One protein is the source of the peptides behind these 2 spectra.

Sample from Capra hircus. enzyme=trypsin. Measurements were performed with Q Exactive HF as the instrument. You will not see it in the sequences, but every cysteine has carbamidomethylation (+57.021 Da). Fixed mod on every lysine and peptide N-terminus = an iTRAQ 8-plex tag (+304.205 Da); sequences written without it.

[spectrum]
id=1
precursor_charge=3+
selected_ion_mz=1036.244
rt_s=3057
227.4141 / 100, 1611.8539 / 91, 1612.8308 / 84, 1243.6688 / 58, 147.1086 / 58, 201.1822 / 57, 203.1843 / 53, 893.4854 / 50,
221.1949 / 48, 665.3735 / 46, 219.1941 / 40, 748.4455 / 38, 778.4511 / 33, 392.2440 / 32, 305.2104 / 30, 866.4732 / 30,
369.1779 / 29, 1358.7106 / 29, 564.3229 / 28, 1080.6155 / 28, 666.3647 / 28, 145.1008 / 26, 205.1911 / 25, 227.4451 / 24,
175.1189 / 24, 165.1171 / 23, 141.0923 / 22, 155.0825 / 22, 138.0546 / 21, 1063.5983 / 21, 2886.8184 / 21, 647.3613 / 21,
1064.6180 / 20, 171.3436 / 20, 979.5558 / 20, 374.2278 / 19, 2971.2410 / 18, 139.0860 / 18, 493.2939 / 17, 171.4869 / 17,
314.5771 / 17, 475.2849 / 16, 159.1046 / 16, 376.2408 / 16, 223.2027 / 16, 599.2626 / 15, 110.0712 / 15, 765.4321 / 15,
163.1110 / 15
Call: STATIN[+0.9840]GLKPGVDYTITVYAVTGR (high, 99%)
Fragment assignments: 1611.8539 is y15; 1243.6688 is y11; 893.4854 is b6; 665.3735 is b4; 748.4455 is b9^2; 778.4511 is b5; 392.2440 is b1; 305.2104 is intact tag; 866.4732 is y8; 369.1779 is int PGVD; 1358.7106 is y12; 564.3229 is b3; 1080.6155 is y10; 666.3647 is y6; 175.1189 is y1; 155.0825 is int PG; 1063.5983 is b8; 647.3613 is b4-H2O; 979.5558 is y9; 493.2939 is b2; 475.2849 is b2-H2O; 765.4321 is y7

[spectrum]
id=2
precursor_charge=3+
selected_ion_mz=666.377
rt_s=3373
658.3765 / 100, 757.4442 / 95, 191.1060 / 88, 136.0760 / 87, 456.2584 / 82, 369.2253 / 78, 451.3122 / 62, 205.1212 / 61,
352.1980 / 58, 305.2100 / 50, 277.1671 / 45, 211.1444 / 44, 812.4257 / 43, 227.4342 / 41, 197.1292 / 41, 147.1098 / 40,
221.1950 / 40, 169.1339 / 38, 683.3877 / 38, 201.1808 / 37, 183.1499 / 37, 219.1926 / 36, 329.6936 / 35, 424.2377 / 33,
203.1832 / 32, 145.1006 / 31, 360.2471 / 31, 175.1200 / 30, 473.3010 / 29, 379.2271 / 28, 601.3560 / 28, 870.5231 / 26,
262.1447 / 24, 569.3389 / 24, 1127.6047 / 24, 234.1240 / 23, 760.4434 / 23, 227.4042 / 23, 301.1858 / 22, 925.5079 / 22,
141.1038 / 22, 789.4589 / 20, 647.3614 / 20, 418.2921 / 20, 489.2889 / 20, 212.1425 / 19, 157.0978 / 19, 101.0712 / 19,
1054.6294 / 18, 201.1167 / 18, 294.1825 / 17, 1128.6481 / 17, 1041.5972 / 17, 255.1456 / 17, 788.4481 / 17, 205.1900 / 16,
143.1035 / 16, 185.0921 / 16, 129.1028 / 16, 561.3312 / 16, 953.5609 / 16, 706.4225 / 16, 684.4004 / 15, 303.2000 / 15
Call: PAQGVITTLENISPPR (high, 99%)
Fragment assignments: 658.3765 is b4; 757.4442 is b5; 456.2584 is y4; 369.2253 is y3; 352.1980 is y3-NH3; 305.2100 is intact tag; 812.4257 is y7; 683.3877 is y6; 175.1200 is y1; 473.3010 is b2; 601.3560 is b3; 870.5231 is b6; 569.3389 is y5; 1127.6047 is y10; 925.5079 is y8; 101.0712 is Imm-Q; 1054.6294 is b8-H2O; 255.1456 is y2-NH3; 953.5609 is b7-H2O

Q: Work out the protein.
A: Fibronectin (FN1, A0A8C2PDG4).